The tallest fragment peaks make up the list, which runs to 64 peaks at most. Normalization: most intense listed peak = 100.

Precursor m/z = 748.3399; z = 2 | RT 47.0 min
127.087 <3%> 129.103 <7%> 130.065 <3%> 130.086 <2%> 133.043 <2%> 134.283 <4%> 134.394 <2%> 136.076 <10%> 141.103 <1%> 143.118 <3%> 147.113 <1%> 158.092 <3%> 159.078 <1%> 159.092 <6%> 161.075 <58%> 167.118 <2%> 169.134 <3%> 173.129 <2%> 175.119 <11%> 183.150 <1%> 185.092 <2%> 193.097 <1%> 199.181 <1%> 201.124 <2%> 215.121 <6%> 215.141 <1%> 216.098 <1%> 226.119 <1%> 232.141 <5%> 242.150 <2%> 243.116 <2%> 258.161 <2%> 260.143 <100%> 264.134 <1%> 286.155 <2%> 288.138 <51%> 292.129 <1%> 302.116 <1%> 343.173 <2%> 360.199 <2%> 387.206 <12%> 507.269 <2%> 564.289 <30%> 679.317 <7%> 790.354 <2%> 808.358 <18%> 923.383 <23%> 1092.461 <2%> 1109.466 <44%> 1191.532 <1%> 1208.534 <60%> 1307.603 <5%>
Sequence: (+57.02)-MVVWDEDGFQGR
Assignment confidence: fair
Lower-ranked matches: M(+57.02)VVWDEDGFQGR - speculative
From protein: Beta-crystallin A4 (CRYBA4, P53673)
Taxon: Homo sapiens
Neutral mass: 1494.665 Da
Identified fragments for the first candidate: 260.143 [a2]; 1208.534 [y10]; 161.075 [a1]; 288.138 [b2]; 1109.466 [y9]; 564.289 [y5]; 923.383 [y8]; 808.358 [y7]; 387.206 [b3]; 175.119 [y1]; 679.317 [y6]; 159.092 [imm W]; 1307.603 [y11]; 232.141 [y2]; 158.092 [y1-NH3]; 360.199 [y3]; 286.155 [internal-VW]; 507.269 [y4]; 790.354 [y7-H2O]; 258.161 [internal-VW-CO]; 343.173 [y3-NH3]; 302.116 [internal-WD]

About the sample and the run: Organism: Homo sapiens. Proteins were proteolysed with trypsin. Acquisition details: instrument Q Exactive, fragmentation HCD.